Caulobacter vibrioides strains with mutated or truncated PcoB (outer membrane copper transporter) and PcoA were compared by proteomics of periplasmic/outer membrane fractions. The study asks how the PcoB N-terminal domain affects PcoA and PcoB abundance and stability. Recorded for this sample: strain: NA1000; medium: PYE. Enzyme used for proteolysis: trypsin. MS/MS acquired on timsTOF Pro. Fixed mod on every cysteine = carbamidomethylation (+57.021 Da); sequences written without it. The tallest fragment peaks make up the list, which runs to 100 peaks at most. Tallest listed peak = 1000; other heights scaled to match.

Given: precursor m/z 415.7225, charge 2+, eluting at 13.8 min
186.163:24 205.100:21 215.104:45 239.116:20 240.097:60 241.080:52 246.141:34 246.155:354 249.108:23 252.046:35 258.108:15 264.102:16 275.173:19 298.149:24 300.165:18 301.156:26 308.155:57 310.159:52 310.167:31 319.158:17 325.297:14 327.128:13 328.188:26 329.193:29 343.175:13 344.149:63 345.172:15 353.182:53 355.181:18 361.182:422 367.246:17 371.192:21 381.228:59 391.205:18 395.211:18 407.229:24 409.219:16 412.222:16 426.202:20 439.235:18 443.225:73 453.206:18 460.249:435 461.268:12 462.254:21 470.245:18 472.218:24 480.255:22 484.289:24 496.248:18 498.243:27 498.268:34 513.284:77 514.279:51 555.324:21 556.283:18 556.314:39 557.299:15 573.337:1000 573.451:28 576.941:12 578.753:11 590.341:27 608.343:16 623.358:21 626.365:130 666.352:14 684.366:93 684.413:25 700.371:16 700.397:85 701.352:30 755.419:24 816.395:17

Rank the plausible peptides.
EQIVDAR (98%)

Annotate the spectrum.
246.16 is y2 | 361.18 is y3 | 460.25 is y4 | 573.34 is y5 | 258.11 is b2 | 371.19 is b3 | 343.18 is y3-H2O | 443.23 is y4-NH3 | 555.32 is y5-H2O | 684.37 is y6-NH3 | 240.10 is b2-H2O | 241.08 is b2-NH3 | 353.18 is b3-H2O | 328.19 is int(IVD)

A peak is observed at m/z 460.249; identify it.
Assignment for m/z 460.249: y4, i.e. the last 4 residues (VDAR), charge 1+.